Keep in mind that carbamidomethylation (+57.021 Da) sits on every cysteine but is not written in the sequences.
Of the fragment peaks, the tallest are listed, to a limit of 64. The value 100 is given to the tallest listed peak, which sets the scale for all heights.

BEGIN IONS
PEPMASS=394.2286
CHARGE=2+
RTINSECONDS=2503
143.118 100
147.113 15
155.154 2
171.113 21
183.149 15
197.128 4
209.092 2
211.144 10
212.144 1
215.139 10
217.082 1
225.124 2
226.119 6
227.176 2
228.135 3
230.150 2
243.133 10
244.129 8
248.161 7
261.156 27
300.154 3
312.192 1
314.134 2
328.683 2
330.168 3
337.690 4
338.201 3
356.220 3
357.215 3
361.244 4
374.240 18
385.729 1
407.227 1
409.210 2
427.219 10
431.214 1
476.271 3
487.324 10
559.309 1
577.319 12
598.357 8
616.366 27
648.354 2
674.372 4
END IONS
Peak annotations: 147.113 y1, 183.149 a2, 211.144 b2, 230.150 y2-H2O, 248.161 y2, 312.192 b3, 330.168 int TDL, 361.244 y3, 409.210 b4-H2O, 427.219 b4, 431.214 int TDLT, 476.271 y4, 559.309 y5-H2O, 577.319 y5, 648.354 y6
Leading candidate: (+26)-LATDLTK, probability 0.75
Precursor neutral mass: 786.443 Da

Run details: The sample was taken from Mus musculus. The enzyme used for digestion was trypsin. These are HCD spectra acquired on Q Exactive HF.